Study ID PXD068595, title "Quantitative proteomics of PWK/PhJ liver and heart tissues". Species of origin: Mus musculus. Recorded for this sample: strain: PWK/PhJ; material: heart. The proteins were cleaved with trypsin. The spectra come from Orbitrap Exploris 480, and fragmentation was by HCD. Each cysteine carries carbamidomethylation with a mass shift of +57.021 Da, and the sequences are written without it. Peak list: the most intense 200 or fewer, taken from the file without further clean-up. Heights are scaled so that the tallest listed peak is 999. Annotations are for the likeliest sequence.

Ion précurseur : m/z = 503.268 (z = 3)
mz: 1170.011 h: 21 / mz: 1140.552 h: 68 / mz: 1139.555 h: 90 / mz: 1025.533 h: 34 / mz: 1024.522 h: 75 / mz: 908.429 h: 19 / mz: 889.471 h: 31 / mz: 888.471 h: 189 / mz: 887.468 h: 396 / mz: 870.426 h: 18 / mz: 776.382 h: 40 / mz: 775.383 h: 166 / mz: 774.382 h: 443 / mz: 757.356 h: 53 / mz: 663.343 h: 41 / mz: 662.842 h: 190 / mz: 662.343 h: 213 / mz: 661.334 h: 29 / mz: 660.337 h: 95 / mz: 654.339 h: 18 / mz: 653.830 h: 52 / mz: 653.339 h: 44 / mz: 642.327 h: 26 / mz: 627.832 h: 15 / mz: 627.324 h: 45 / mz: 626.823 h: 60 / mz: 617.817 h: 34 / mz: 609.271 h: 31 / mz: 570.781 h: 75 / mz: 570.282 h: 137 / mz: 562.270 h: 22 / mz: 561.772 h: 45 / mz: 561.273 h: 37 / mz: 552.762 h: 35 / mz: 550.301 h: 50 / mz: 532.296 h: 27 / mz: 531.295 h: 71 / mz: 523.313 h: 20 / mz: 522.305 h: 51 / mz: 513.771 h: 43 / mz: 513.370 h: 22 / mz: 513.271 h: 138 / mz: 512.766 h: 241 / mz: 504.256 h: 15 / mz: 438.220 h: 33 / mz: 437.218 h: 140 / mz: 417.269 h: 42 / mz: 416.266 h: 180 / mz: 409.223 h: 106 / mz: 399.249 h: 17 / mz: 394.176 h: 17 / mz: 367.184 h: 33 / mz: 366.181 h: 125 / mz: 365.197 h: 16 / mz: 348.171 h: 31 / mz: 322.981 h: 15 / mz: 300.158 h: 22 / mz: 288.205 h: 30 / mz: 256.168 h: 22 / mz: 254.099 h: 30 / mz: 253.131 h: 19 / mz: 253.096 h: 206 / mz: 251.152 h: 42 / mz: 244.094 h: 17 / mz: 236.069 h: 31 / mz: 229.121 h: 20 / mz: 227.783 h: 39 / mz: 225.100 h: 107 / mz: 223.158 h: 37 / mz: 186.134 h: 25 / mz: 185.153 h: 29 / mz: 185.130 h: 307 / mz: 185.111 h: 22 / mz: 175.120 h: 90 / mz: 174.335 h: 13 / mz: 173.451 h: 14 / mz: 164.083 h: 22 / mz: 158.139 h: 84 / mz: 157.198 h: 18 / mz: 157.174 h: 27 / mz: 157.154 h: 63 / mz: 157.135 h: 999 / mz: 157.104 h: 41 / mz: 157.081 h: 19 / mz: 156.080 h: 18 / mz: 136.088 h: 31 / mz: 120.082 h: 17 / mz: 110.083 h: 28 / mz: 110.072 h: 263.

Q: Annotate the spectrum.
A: 175.120 = y_1, 288.205 = y_2, 416.266 = y_3, 531.295 = y_4, 660.337 = y_5, 774.382 = y_6, 887.468 = y_7, 1024.522 = y_8, 512.766 = y_8²⁺, 1139.555 = y_9, 570.282 = y_9²⁺, 626.823 = y_10²⁺, 662.343 = y_11²⁺, 185.130 = b_2, 256.168 = b_3, 642.327 = y_5-H2O, 757.356 = y_6-NH3, 561.273 = y_9-H2O²⁺, 561.772 = y_9-NH3²⁺, 617.817 = y_10-H2O²⁺, 653.339 = y_11-H2O²⁺, 653.830 = y_11-NH3²⁺, 157.135 = a_2, 223.158 = internal HL-CO, 225.100 = internal DH-CO, 229.121 = internal ID, 244.094 = internal NE, 251.152 = internal HL, 253.096 = internal DH, 300.158 = internal AID, 365.197 = internal HLN, 366.181 = internal IDH, 437.218 = internal AIDH, 110.072 = imm. H, 186.134 = b_2 13C, 254.099 = internal DH 13C, 367.184 = internal IDH 13C, 417.269 = y_3 13C, 438.220 = internal AIDH 13C, 513.271 = y_8²⁺ 13C, 513.771 = y_8²⁺ 13C2, 532.296 = y_4 13C, 562.270 = y_9-NH3²⁺ 13C, 570.781 = y_9²⁺ 13C, 627.324 = y_10²⁺ 13C, 662.842 = y_11²⁺ 13C, 663.343 = y_11²⁺ 13C2, 775.383 = y_6 13C, 776.382 = y_6 13C2, 888.471 = y_7 13C, 889.471 = y_7 13C2, 1025.533 = y_8 13C, 1140.552 = y_9 13C

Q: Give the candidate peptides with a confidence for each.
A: ALAIDHLNEDQLR
Conf.: 99%

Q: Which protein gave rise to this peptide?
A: Troponin T, cardiac muscle (Tnnt2, P50752), residues 231 to 243.

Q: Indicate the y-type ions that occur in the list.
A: y1, y2, y3, y4, y5, y6, y7, y8, y9, y10 and y11.

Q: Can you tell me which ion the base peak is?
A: The annotation at m/z 157.135 is a_2, which stands for the first 2 residues (AL), charge 1+, minus CO.

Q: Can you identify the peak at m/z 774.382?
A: Peak at m/z 774.382, assigned y_6: the last 6 residues (NEDQLR), charge 1+.